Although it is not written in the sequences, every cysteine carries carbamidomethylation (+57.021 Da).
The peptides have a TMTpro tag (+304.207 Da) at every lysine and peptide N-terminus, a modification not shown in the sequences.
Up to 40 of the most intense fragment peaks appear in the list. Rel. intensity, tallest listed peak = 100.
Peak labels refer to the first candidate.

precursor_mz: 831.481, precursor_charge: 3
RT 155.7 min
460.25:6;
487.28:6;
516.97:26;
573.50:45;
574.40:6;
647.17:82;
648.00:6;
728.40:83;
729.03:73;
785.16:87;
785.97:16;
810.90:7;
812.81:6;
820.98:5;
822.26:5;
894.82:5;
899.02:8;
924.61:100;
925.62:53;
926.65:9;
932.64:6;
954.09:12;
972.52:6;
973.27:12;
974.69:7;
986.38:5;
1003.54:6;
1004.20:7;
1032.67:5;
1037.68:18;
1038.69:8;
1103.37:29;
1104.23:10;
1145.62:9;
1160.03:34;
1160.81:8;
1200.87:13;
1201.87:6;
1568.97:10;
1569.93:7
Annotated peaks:
y4	487.28
y8	924.61
y9 +I	1037.68
y10 +Y	1200.87
b6^2	460.25
b7 +I	1032.67
b7^2	516.97
b8 +L	1145.62
b8^2	573.50
b9^2 +F	647.17
b10^2 +Y	728.40
b11 +I	1568.97
b11^2	785.16
b14^2 +PQI	954.09
b15^2 +V	1003.54
b17^2 +QA	1103.37
b18^2 +L	1160.03
y8 13C	925.62
y9 13C	1038.69
y10 13C	1201.87
b11 13C	1569.93
Peptide call: SFPPDAILFYIPQIVQALR, 90%
PTMs: only the fixed ones
Chemical formula: C114[13C]7H187N25[15N]2O29
Calculated mass: 2491.4164 Da
Intensity explained: 76%
Bond coverage: 10 of 18
Protein: Phosphatidylinositol 4-kinase alpha (PI4KA, P42356)
Position in protein: 1644-1662

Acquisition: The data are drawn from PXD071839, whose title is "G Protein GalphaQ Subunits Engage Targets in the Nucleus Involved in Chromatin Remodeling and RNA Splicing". The analysed material came from Homo sapiens. Proximity labeling screen to identify signaling partners of the G protein alpha subunit Galphaq in HEK293A cells using TurboID fused to wild-type or constitutively active (Q209L) Galphaq, with a plasma membrane-targeted TurboID-CaaX as a non-specific control, each in triplicate. Biotinylated proteins were captured by streptavidin and quantified by TMT10plex multiplexed LC-MS/MS. Proteins were proteolysed with trypsin. Spectra were acquired by CID fragmentation; the instrument was Orbitrap Fusion. Fragment m/z values are accurate only to about 0.5.